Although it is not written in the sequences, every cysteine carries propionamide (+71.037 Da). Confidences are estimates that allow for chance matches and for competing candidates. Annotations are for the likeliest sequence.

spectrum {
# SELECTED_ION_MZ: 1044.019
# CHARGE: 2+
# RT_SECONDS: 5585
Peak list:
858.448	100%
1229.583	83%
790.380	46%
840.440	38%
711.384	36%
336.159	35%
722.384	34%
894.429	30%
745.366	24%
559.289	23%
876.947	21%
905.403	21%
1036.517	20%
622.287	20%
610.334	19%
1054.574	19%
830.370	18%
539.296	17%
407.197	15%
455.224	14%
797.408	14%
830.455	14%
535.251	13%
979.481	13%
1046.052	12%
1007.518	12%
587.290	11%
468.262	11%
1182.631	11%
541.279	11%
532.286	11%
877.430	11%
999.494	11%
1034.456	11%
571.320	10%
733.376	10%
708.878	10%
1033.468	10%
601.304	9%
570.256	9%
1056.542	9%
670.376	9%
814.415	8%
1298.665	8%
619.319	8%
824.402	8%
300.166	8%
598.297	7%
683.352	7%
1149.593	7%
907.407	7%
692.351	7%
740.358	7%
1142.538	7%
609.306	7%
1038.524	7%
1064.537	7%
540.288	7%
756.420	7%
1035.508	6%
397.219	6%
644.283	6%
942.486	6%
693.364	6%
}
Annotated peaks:
- y3, 336.159
- y4, 407.197
- y6, 535.251
- y7, 622.287
- y9, 790.380
- y10, 905.403
- y11, 1033.468
- y13, 1229.583
- b2, 300.166
- b3, 397.219
- b4, 468.262
- b5, 539.296
- b6, 610.334
- b7, 711.384
- b8, 858.448
- b10, 1054.574
- b11, 1182.631
- b7-H2O, 693.364
- b8-H2O, 840.440
- a8, 830.455
- precursor-NH3(2+), 1035.508
- internal PASGAA, 455.224
- internal PAAATF, 559.289
Sequence: WLPAAATFPVQDPASGAALGM(+15.99) (confident)
Elemental formula: C95H143N23O28S
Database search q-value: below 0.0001
Source protein: Succinate-semialdehyde dehydrogenase, mitochondrial (ALDH5A1, P51649)
Taxon: Homo sapiens
Precursor neutral mass: 2086.023 Da

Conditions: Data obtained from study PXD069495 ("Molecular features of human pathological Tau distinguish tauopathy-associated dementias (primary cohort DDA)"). Origin (species): Homo sapiens. Sample conditions: material: cerebral cortex; clinical group: chronic traumatic encephalopathy; extract: sarkosyl-insoluble fraction. Digest: trypsin. The spectra were recorded on timsTOF Pro.